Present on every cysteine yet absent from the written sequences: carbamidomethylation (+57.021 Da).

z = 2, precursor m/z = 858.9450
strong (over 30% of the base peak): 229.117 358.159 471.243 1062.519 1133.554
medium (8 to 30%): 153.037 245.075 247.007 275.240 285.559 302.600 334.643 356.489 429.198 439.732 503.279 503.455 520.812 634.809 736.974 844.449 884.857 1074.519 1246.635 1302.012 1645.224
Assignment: IDEIIASMNQVAEGVK (90%)
Modified residues: none | Elemental formula: C73H125N19O26S | Calculated monoisotopic mass: 1715.8764 Da | Bonds covered: 7 of 15 | Source protein: Glycerol-3-phosphate dehydrogenase [NAD(P)+] (gpsA, A0QRJ6) | Taxon: Mycolicibacterium smegmatis
Peak identities:
  229.12 b2
  245.08 internal-DE
  358.16 b3
  471.24 b4
  503.28 y5
  844.45 y8
  1062.52 y10
  1133.55 y11
  1246.64 y12

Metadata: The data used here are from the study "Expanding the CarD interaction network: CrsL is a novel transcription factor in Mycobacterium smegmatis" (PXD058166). In terms of species, the sample is from Mycolicibacterium smegmatis. Conditions of this sample: material: cells; genotype: ApeB-FLAG; treatment: anhydrotetracycline induction; dose: 10 ng/mL anhydrotetracycline; time: stationary phase (24 h); medium: Middlebrook 7H9 with 0.2% glycerol and 0.05% Tween 80; extract: anti-FLAG immunoprecipitation eluate. The digestion used trypsin. Spectra were recorded on Orbitrap Fusion Lumos using HCD fragmentation.